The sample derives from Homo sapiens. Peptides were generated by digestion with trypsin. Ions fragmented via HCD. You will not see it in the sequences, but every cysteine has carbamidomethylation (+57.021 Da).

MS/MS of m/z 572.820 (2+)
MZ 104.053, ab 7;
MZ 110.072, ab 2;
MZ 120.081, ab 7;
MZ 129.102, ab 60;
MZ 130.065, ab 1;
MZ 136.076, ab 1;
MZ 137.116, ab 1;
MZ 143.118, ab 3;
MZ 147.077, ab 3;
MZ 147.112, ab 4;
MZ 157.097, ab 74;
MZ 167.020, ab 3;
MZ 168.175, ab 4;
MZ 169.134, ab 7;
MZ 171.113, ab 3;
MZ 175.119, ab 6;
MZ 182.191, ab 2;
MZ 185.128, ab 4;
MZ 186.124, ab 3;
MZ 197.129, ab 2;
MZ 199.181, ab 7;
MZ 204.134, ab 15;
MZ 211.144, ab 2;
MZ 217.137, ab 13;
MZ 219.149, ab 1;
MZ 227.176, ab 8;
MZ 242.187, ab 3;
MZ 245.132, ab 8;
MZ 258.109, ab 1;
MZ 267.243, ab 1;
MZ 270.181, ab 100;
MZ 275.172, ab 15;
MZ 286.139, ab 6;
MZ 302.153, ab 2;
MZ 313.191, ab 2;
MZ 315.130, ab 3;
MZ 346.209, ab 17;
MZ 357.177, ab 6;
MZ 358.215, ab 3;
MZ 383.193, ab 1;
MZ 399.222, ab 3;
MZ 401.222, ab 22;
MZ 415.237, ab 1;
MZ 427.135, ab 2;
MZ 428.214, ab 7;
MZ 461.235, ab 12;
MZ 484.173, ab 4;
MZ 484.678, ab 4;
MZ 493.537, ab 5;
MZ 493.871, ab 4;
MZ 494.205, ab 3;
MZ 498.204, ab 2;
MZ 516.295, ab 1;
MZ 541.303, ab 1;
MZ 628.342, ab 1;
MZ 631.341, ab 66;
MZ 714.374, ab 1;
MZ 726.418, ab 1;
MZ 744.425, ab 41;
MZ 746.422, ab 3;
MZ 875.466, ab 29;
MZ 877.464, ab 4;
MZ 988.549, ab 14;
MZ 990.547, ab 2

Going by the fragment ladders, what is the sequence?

The precursor at m/z 572.820 with charge 2+ has a neutral mass of 1143.625 Da.

The y series goes from the C-terminus, and its starting value is water plus a proton (19.018):
y1 147.112: +128.094 = K
y2 204.134: +57.022 = G
y3 275.172: +71.038 = A
y4 346.209: +71.037 = A
y5 461.235: +115.026 = D
y7 631.341: +170.106 = maybe A + V, or G + L/I; order not shown
y8 744.425: +113.084 = L/I
y9 875.466: +131.041 = M
y10 988.549: +113.083 = L/I
MH+ exceeds the last y ion by 156.08, corresponding to maybe R, or G + V; order not shown

Start at 1.007 (a proton) and follow the b series from the N-terminus:
b? 157.097: +156.090 = maybe R, or G + V; order not shown
b? 270.181: +113.084 = L/I
b? 401.222: +131.041 = M

The steps fix [gap 156.090]LML[gap 170.106]DAAGK, where a mass stands for residues that they leave open. L stands for leucine or isoleucine, which have the same mass.

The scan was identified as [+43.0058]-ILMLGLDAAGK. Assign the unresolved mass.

[+43.0058]-I weighs 156.090, for the gap of 156.090.
GL weighs 170.106, for the gap of 170.106.
Its calculated mass is 1143.632 Da, and the precursor gives 1143.625.

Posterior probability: 99%
Marked peaks: 147.112 (y1), 204.134 (y2), 275.172 (y3), 346.209 (y4), 461.235 (y5), 631.341 (y7), 744.425 (y8), 875.466 (y9), 988.549 (y10), 157.097 (b1), 270.181 (b2), 401.222 (b3), 186.124 (y2-H2O), 726.418 (y8-H2O), 129.102 (a1), 242.187 (a2), 143.118 (int LG-CO), 171.113 (int LG), 217.137 (int LM-CO), 245.132 (int LM), 258.109 (int DAA), 286.139 (int GLD), 302.153 (int MLG), 315.130 (int DAAG), 357.177 (int GLDA), 358.215 (int LML), 399.222 (int LGLD), 415.237 (int LMLG), 104.053 (Imm-M)